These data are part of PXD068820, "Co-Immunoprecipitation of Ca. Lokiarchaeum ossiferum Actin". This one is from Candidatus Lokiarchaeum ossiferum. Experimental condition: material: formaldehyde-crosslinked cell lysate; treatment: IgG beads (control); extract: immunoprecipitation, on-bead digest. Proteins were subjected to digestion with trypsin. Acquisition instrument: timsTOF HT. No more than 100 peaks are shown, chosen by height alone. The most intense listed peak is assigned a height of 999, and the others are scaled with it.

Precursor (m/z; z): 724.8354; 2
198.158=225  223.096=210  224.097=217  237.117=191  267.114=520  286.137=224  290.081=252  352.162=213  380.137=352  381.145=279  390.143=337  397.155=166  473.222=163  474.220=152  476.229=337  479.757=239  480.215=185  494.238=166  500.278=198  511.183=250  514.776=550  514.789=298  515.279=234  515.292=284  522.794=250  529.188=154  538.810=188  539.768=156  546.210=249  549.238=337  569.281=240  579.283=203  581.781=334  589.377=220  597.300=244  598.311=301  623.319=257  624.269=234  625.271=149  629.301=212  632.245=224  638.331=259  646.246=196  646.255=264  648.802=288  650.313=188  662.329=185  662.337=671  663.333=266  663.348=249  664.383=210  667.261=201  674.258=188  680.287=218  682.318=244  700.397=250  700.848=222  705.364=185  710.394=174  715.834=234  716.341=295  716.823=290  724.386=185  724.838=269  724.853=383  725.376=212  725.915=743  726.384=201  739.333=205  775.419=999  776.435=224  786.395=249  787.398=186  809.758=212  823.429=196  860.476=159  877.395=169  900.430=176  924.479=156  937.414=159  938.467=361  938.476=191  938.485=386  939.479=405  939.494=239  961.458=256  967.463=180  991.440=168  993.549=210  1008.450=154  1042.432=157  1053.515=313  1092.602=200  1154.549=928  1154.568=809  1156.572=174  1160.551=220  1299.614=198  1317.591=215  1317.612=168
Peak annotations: y6 = 662.337, y7 +L = 775.419, y8 +Y = 938.485, y9 +D = 1053.515, y10 +T = 1154.549, y11 +Y = 1317.612, b4 = 511.183, b5 +Y = 674.258, b7 +LI = 900.430, y10-NH3(2+) = 569.281, y11-H2O = 1299.614, y11-H2O(2+) = 650.313, a2 = 267.114, a5 = 646.255, precursor-H2O(2+) = 715.834, precursor(2+) = 724.838, precursor-H2O(2+) iso1 = 716.341, y8 iso1 = 939.494
Possible peptides:
  MYTDYLITDADK (confident)
PTMs: none
Monoisotopic mass: 1447.6541 Da
Mass error: +1.5 ppm
Cleavages seen: 7 of 11
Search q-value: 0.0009
From protein: Phosphoenolpyruvate carboxykinase [GTP] (pckG, A0ABY6HWC6)
Position in protein: 5-16
Organism: Candidatus Lokiarchaeum
Observed mass: 1447.656 Da
Residues the ladder does not order: T8-K12